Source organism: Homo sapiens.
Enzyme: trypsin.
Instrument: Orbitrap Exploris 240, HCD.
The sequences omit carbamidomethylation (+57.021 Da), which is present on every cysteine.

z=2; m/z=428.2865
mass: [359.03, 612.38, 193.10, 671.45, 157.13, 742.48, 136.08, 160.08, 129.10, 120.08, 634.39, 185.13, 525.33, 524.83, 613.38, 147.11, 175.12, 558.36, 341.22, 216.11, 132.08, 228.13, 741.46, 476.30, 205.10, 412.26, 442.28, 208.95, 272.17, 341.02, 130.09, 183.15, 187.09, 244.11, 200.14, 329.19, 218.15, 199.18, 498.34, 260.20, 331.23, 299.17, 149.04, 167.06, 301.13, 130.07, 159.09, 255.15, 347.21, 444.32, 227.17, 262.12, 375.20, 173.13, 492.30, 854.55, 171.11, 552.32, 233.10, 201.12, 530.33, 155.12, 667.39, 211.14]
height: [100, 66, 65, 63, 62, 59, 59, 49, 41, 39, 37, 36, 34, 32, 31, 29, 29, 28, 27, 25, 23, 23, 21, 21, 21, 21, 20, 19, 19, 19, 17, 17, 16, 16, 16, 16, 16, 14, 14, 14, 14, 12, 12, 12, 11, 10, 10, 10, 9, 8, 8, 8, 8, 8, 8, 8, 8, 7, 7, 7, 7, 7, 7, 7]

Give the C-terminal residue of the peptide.
Lysine, symbol K.

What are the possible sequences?
LAINLLAK
Estimated probability: 99%

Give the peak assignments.
671.45 is y6, 157.13 is a2, 742.48 is y7, 129.10 is y1-H2O, 185.13 is b2, 147.11 is y1, 558.36 is y5, 341.22 is internal INL, 412.26 is b4, 130.09 is y1-NH3, 200.14 is y2-H2O, 218.15 is y2, 331.23 is y3, 299.17 is internal AIN, 444.32 is y4, 201.12 is y2-NH3

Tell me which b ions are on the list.
b2 and b4.

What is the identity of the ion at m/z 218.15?
The peak at m/z 218.15 belongs to y2, i.e. the last 2 residues (AK), charge 1+.

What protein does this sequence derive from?
Epidermal growth factor receptor kinase substrate 8-like protein 2 (EPS8L2, Q9H6S3), residues 323 to 330.

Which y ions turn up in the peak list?
y1, y2, y3, y4, y5, y6 and y7.